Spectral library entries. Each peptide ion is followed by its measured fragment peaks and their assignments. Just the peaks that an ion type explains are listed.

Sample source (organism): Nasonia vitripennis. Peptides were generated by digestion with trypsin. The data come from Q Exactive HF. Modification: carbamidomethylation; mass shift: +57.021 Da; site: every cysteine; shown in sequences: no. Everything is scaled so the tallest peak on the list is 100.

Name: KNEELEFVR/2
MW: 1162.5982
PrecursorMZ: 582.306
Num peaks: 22
84.044 8 immonium E-H2O
84.081 100 immonium K-NH3
86.097 66 immonium L/I
101.108 14 a(1)
102.055 9 immonium E
112.087 3 immonium R-NH3
120.081 17 immonium F
158.091 4 y(1)-NH3
175.119 41 y(1)
226.118 15 b(2)-NH3
355.163 2 b(3)-NH3
372.186 5 b(3)
373.132 2 NEE internal
421.253 13 y(3)
550.299 15 y(4)
573.790 43 parent-NH3(2+)
663.384 20 y(5)
743.348 5 b(6)
792.424 21 y(6)
921.465 34 y(7)
1018.478 8 y(8)-NH3
1035.508 60 y(8)
Match probability: 99%

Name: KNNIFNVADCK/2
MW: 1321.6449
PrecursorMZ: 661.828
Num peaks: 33
101.108 10 a(1)
120.081 10 immonium F
129.102 100 y(1)-H2O
130.086 11 y(1)-NH3
133.043 8 immonium C(cam)
147.113 25 y(1)
226.118 9 b(2)-NH3
243.143 7 b(2)
289.132 7 y(2)-H2O
290.115 7 y(2)-NH3
307.143 77 y(2)
340.160 11 b(3)-NH3
342.176 8 NNI internal
357.185 4 b(3)
422.168 16 y(3)
453.244 9 b(4)-NH3
470.272 8 b(4)
493.206 24 y(4)
592.273 10 y(5)
617.342 7 b(5)
652.821 7 parent-H2O(2+)
653.320 19 parent-NH3(2+)
706.315 18 y(6)
714.353 5 b(6)-NH3
731.374 4 b(6)
830.456 6 b(7)
853.385 38 y(7)
966.469 10 y(8)
999.490 5 b(9)-NH3
1016.516 20 b(9)
1080.513 14 y(9)
1177.531 4 y(10)-NH3
1194.554 20 y(10)
Match probability: 99%

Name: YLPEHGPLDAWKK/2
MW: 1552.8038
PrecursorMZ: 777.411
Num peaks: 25
110.071 16 immonium H
129.102 54 y(1)-H2O
130.086 11 y(1)-NH3
136.076 32 immonium Y
147.113 26 y(1)
159.091 5 immonium W
249.159 32 a(2)
275.207 13 y(2)
277.154 10 b(2)
421.185 4 PEHG internal
461.289 4 y(3)
526.288 26 y(9)(2+)
532.324 12 y(4)
630.332 9 y(5)-NH3
639.335 100 y(11)(2+)
695.880 6 y(12)(2+)
768.393 7 parent-H2O(2+)
768.907 8 parent-NH3(2+)
857.492 10 y(7)
914.510 25 y(8)
1022.495 7 b(9)
1051.569 13 y(9)
1093.525 5 b(10)
1277.667 21 y(11)
1279.629 9 b(11)
Match probability: 99%

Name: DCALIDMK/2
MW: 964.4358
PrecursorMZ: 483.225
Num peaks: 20
84.081 15 immonium K-NH3
86.097 100 immonium L/I
88.040 8 a(1)
104.053 4 immonium M
129.102 30 y(1)-H2O
130.086 10 y(1)-NH3
133.043 2 immonium C(cam)
147.112 30 y(1)
248.069 6 a(2)
260.139 1 y(2)-H2O
261.128 1 y(2)-NH3
276.064 12 b(2)
278.152 21 y(2)
342.201 4 LID internal
347.101 7 b(3)
393.179 9 y(3)
413.238 4 ALID internal
506.261 7 y(4)
619.345 9 y(5)
690.384 13 y(6)
Match probability: 99%

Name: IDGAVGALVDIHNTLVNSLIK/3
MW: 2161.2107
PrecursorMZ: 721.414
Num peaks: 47
173.055 12 DG internal
199.180 12 LI-CO internal
201.123 54 a(2)
216.096 7 NT internal
227.175 10 LI internal
228.134 19 GAV internal
229.118 46 b(2)
242.149 28 GAL internal
244.092 54 DGA internal
251.149 8 IH internal
260.196 25 y(2)
286.139 76 b(3)
314.205 11 TLV internal
315.164 12 NSL internal
328.187 12 LVD internal
329.181 31 a(4)
339.165 14 b(4)-H2O
341.219 15 VGAL internal
343.160 44 DGAV internal
357.175 46 b(4)
428.250 12 a(5)
456.244 19 b(5)
460.313 9 y(4)
569.830 17 y(10)(2+)
574.360 18 y(5)
584.302 9 b(7)
626.374 17 y(11)(2+)
673.427 13 y(6)
683.886 12 y(12)(2+)
684.388 15 y(12)(2+) iso1
733.422 18 y(13)(2+)
733.919 18 y(13)(2+) iso1
786.504 8 y(7)
789.962 22 y(14)(2+)
825.480 15 y(15)(2+)
853.992 100 y(16)(2+)
887.555 19 y(8)
903.528 42 y(17)(2+)
967.559 20 y(19)(2+)
968.055 30 y(19)(2+) iso1
1001.598 43 y(9)
1025.069 19 y(20)(2+)
1025.572 27 y(20)(2+) iso1
1138.656 63 y(10)
1251.739 18 y(11)
1366.767 37 y(12)
1465.838 17 y(13)
Match probability: 99%

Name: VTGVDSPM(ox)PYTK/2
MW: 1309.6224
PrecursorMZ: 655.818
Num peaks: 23
129.102 100 y(1)-H2O
130.086 12 y(1)-NH3
136.075 23 immonium Y
147.113 50 y(1)
157.097 11 GV internal
173.128 96 a(2)
183.112 14 b(2)-H2O
201.123 74 b(2)
215.103 7 VD internal
230.150 7 a(3)
240.133 64 b(3)-H2O
248.159 12 y(2)
258.144 37 b(3)
373.171 9 TGVD internal
508.275 65 y(4)
638.277 8 y(5)-NH3
752.362 65 y(6)
775.394 30 y(7)-CH4SO
839.401 43 y(7)
890.424 45 y(8)-CH4SO
954.419 89 y(8)
1110.512 53 y(10)
1211.571 11 y(11)
Match probability: 99%